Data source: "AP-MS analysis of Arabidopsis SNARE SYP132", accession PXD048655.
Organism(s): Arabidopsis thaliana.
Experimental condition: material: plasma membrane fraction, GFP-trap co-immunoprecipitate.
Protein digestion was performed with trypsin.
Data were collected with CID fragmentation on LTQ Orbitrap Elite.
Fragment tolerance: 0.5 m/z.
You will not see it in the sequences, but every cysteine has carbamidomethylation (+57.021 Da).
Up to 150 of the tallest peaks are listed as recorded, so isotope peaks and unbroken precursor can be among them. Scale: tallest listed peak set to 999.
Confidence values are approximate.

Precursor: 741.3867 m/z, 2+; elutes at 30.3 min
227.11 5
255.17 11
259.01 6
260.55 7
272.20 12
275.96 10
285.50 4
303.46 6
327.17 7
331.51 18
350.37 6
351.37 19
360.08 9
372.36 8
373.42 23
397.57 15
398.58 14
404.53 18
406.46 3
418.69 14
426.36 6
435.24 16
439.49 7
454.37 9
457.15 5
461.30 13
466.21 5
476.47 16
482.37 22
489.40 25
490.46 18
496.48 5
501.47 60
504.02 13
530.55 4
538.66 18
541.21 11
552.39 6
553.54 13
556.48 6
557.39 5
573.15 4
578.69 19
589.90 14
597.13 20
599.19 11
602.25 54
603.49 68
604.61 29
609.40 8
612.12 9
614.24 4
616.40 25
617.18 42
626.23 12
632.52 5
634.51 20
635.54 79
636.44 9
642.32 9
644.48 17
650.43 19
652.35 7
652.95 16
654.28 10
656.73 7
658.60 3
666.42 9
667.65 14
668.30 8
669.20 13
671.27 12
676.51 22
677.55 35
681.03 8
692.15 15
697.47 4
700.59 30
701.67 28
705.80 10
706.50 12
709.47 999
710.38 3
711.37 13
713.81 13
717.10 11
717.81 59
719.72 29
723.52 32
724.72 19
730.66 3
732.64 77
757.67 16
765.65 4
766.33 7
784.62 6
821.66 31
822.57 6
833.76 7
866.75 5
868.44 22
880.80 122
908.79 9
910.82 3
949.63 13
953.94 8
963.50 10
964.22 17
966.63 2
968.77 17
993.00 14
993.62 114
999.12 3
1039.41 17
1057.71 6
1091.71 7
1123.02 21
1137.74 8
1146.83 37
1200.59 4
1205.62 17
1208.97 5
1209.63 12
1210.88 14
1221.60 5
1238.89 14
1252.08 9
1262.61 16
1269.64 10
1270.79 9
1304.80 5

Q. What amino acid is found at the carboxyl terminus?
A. Arginine, symbol R.

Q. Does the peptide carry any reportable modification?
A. Modified: yes (oxidation on M3).

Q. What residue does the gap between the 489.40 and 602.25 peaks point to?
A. Measured gap 112.85 versus residue mass 113.08: a match to leucine or isoleucine (L/I).

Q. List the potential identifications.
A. IVM[+15.9949]ELYTDKTPR, near certain

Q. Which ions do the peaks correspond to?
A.
  880.80 y7
  993.62 y8
  635.54 y10²⁺
  732.64 p-H2O²⁺
  501.47 y4
  602.25 b5
  700.59 y6-NH3
  616.40 y5
  489.40 b4
  373.42 y3

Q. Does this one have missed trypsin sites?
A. Missed cleavages: 1; C-terminal to K9.

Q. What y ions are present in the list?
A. y3, y4, y5, y7, y8 and y10.

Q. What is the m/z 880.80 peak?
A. Ion: y7. m/z: 880.80. Corresponds to the last 7 residues (YTDKTPR), charge 1+.